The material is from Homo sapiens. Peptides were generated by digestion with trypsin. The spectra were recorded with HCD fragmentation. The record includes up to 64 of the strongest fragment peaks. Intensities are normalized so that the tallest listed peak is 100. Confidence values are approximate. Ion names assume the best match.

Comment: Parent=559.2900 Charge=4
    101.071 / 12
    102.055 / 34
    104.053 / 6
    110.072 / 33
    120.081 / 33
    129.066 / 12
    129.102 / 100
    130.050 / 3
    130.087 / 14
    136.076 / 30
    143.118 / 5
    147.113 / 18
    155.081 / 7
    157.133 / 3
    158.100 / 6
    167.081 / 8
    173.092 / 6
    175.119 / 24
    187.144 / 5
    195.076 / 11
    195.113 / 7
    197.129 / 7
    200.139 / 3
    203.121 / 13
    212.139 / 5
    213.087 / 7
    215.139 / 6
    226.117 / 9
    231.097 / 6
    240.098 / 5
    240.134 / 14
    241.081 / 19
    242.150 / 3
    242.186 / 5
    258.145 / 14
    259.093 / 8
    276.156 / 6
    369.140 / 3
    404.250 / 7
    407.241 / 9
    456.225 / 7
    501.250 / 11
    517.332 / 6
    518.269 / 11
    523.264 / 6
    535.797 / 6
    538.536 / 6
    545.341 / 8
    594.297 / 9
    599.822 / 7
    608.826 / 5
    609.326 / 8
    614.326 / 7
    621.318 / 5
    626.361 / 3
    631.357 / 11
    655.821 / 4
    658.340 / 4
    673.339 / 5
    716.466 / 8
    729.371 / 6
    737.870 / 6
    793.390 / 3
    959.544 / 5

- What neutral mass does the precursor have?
  Applying (m/z − 1.00728) × 4 yields 2233.131 Da.

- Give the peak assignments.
  imm. Q = 101.071 | imm. E = 102.055 | imm. F = 120.081 | y1-H2O = 129.102 | y1-NH3 = 130.087 | y1 = 147.113 | b2-NH3 = 226.117 | y2-H2O = 258.145 | y2 = 276.156 | y3 = 404.250 | b4-NH3 = 501.250 | y4 = 517.332 | b4 = 518.269 | y9-NH3^2 = 535.797 | y10-H2O^2 = 599.822 | y10^2 = 608.826 | b5-NH3 = 614.326 | b5 = 631.357 | y11^2 = 673.339 | y6 = 716.466 | y12-NH3^2 = 729.371 | y12^2 = 737.870 | y13-H2O^2 = 793.390 | y8 = 959.544

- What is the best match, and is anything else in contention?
  KNFQLEEEEQNEAKLKEK (confidence 99%)

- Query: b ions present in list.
  b4 and b5.

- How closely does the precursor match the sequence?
  Theoretical m/z = 559.2879, thus error = +3.7 ppm.

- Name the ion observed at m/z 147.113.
  The m/z 147.113 peak is y1, meaning the last residue (K), charge 1+.

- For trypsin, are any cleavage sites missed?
  missed=3; after K1, K14 and K16.